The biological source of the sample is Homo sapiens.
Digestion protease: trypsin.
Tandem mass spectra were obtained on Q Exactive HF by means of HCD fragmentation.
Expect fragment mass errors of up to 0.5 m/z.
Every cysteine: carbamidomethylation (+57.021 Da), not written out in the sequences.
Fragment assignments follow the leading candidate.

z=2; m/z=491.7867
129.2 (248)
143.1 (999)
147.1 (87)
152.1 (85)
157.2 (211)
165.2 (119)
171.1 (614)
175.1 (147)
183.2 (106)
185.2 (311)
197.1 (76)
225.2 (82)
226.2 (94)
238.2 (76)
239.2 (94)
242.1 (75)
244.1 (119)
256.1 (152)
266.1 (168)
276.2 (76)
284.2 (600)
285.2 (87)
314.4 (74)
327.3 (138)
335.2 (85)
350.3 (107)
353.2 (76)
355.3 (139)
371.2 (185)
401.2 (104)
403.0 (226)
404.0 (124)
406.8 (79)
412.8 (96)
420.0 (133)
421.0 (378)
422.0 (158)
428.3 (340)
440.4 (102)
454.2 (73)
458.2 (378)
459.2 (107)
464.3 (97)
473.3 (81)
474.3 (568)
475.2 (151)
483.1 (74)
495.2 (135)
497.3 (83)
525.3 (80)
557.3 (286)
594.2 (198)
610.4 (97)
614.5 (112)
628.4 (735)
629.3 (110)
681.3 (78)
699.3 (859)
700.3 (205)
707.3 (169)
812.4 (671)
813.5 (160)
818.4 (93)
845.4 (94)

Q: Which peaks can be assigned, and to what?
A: y1 = 147.1; y3 = 371.2; y4 = 458.2; y5 = 557.3; y6 = 628.4; y7 = 699.3; y7(2+) = 350.3; y8 = 812.4; y8(2+) = 406.8; b2 = 171.1; b4 = 355.3; b6 = 525.3; y3-H2O = 353.2; b9-H2O = 818.4; a2 = 143.1; a3 = 256.1; a4 = 327.3; y2-H2O or b3-H2O = 266.1; y2 or b3 = 284.2; y4 isotope = 459.2; y6 isotope = 629.3; y7 isotope = 700.3; y8 isotope = 813.5

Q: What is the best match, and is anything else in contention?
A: AVLAAVSSHK
Assignment confidence: high, 99%
Lower-ranked matches: n/a

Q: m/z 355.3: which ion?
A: m/z 355.3 is b4: the first 4 residues (AVLA), charge 1+.